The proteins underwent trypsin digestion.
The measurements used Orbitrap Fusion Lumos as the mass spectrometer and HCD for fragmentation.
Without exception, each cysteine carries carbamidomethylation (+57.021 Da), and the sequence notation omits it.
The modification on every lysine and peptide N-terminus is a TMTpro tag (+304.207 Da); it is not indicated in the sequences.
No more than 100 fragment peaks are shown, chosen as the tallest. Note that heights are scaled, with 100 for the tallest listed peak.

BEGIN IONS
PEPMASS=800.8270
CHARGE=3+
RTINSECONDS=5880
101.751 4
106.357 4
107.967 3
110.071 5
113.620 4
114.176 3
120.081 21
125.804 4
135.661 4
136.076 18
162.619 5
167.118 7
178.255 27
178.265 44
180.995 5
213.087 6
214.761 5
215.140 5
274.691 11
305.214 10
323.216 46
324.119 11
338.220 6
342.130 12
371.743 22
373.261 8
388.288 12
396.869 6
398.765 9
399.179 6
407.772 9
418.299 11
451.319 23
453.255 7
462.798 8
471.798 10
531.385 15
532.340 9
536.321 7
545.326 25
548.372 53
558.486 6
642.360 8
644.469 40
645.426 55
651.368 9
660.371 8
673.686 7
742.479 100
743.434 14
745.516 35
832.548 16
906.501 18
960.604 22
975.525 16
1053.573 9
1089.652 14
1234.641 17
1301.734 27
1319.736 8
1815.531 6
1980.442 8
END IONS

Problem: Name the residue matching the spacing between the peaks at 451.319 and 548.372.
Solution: Observed difference: 97.053. Matching residue: proline (P). Residue mass: 97.053.

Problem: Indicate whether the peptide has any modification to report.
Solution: No, nothing to report.

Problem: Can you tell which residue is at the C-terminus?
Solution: Lysine [K].

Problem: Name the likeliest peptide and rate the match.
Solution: LLLTSQEETILLPPPK 0.99

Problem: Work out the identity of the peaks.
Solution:
- 215.140: internal-LT
- 274.691: y2^2
- 305.214: cleaved tag
- 323.216: y3^2
- 371.743: y4^2
- 418.299: b1
- 451.319: y1
- 531.385: b2
- 548.372: y2
- 644.469: b3
- 645.426: y3
- 742.479: y4
- 745.516: b4
- 832.548: b5
- 960.604: b6
- 1089.652: b7
- 1301.734: b9-18
- 1319.736: b9

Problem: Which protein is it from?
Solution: Pentatricopeptide repeat-containing protein 1, mitochondrial (Ptcd1, Q8C2E4), residues 341 to 356.

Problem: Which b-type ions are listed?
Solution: b1, b2, b3, b4, b5, b6, b7 and b9.